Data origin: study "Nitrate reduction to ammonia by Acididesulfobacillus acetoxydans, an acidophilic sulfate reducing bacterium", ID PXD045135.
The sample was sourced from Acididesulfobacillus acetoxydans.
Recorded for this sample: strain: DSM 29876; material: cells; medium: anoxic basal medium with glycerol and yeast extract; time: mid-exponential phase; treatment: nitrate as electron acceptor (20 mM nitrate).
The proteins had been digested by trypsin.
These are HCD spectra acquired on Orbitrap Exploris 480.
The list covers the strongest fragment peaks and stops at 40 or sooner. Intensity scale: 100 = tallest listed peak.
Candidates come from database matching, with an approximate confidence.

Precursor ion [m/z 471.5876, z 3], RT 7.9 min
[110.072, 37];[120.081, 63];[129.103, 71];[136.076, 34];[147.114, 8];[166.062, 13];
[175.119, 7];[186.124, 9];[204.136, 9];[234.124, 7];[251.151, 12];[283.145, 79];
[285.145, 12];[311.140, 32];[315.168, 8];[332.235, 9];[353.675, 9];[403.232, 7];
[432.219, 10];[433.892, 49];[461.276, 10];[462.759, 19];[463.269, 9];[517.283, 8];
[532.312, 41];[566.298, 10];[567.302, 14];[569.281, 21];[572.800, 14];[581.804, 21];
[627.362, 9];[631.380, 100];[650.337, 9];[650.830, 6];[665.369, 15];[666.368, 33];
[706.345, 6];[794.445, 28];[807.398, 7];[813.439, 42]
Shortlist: {"IHELLTHHQER": 0.99}
Modifications: none
Precursor error: +6.3 ppm
Intensity explained: 24%
Bond coverage: 8 of 10
Ions assigned: imm. H = 110.072 | y1 = 175.119 | b2 = 251.151 | y4++ = 285.145 | y5++ = 353.675 | y3 = 432.219 | y10+++ = 433.892 | y8++ = 517.283 | y4 = 569.281 | y9-H2O++ = 572.800 | y9++ = 581.804 | y10++ = 650.337 | y5 = 706.345 | y6 = 807.398